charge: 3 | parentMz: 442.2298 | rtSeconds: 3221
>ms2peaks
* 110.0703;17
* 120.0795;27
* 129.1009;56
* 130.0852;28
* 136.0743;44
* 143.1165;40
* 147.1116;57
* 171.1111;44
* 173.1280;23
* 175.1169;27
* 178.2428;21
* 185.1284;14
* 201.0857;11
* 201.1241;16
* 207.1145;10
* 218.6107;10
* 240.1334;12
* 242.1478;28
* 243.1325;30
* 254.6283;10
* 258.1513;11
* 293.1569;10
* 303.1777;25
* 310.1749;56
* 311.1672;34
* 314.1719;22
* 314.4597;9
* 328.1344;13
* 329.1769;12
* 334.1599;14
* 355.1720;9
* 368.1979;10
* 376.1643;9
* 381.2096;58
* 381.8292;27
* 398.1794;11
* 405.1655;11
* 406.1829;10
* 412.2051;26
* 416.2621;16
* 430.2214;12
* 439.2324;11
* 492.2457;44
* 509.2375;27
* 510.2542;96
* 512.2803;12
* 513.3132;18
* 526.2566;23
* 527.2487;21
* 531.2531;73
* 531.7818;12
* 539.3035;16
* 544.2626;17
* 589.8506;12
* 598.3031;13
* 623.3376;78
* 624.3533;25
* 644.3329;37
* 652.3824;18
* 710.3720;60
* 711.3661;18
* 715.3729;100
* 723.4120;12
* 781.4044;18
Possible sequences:
- EKATNASLEAYK	99%
Calculated monoisotopic mass: 1323.6670 Da
Cleavages seen: 9 of 11
Observed mass: 1323.668 Da
Order not shown by the fragments: E1-A3
Labelled peaks: 147.1116 y1; 310.1749 y2; 381.2096 y3; 510.2542 y4; 623.3376 y5; 710.3720 y6; 781.4044 y7; 329.1769 b3; 430.2214 b4; 544.2626 b5; 129.1009 y1-H2O; 130.0852 y1-NH3; 492.2457 y4-H2O; 240.1334 b2-H2O; 311.1672 b3-H2O; 526.2566 b5-H2O; 527.2487 b5-NH3; 173.1280 internal SL-CO; 201.0857 internal EA; 201.1241 internal SL; 243.1325 internal LE; 136.0743 imm Y

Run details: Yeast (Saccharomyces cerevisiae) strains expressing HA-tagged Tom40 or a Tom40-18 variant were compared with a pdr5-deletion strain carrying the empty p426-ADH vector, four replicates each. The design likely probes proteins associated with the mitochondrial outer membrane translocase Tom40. Experimental condition: organism: Saccharomyces cerevisiae. Protease for the digest: trypsin. Fragment ions were generated by HCD.